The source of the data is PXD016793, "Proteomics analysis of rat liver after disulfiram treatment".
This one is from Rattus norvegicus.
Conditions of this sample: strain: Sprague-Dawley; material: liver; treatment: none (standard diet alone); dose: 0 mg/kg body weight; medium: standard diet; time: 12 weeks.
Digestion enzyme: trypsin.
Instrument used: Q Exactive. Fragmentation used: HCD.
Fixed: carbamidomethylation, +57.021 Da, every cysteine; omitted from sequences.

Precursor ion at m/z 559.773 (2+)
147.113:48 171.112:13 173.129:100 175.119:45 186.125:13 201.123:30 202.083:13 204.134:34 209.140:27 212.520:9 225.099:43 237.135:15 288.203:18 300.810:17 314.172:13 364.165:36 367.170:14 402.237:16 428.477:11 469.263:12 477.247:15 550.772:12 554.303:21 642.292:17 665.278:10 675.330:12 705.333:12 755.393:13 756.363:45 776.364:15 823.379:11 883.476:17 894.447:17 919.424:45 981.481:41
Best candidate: HSAAFQLCGK
Reliability: 0.99
Formula: C48H75N15O14S
Theoretical neutral mass: 1117.5339 Da
Matched intensity: 37%
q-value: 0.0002
Annotated peaks: 147.11 -> y1 +K | 204.13 -> y2 +G | 364.17 -> y3 +C | 477.25 -> y4 +L | 894.45 -> y8 | 981.48 -> y9 +S | 225.10 -> b2 +HS | 367.17 -> b4 +AA | 642.29 -> b6 +FQ | 755.39 -> b7 +L | 186.13 -> y2-H2O | 550.77 -> precursor-H2O++